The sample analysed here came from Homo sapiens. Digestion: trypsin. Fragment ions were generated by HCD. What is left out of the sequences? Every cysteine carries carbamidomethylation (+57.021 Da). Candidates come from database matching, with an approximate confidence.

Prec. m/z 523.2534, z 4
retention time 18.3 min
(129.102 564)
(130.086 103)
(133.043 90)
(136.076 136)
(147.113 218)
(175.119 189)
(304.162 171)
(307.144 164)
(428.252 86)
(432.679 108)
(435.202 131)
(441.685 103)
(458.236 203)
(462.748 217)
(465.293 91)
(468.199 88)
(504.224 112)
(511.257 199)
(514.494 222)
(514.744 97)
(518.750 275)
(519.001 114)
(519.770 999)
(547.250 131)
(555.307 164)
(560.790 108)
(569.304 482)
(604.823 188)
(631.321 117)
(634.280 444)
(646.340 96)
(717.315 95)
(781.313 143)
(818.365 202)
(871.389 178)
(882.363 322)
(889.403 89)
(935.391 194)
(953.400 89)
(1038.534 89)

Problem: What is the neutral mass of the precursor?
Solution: Evaluating 4 × (m/z − 1.00728) gives 2088.984 Da.

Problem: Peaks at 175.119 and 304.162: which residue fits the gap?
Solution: Peak-to-peak difference 129.043; matches glutamate (E), residue mass 129.043.

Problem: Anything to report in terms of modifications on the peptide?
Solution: Yes. To report: oxidation on M14.

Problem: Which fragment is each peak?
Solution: 175.119 (y1 +R), 304.162 (y2 +E), 547.250 (y4 +NE), 634.280 (y5 +S), 781.313 (y6 +M[+15.9949]), 882.363 (y7 +T), 441.685 (y7++), 953.400 (y8 +A), 129.102 (b2++ +KK), 465.293 (b4 +AH), 462.748 (b9++), 1038.534 (b10 +N), 519.770 (b10++), 569.304 (b11++ +V), 604.823 (b12++ +A), 717.315 (y6-CH4SO), 818.365 (y7-CH4SO), 432.679 (y7-H2O++), 889.403 (y8-CH4SO), 935.391 (y8-H2O), 468.199 (y8-H2O++), 511.257 (b10-NH3++), 560.790 (b11-NH3++), 646.340 (b13-H2O++), 518.750 (p-H2O++++), 519.001 (p-NH3++++)

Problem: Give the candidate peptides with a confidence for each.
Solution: KKAHLGSSDNVATM[+15.9949]SNEER - 99%

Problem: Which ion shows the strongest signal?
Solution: Identity of m/z 519.770: b10++ - the first 10 residues (KKAHLGSSDN), charge 2+.

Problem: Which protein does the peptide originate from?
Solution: Soluble lamin-associated protein of 75 kDa (FAM169A, Q9Y6X4), residues 520 to 538.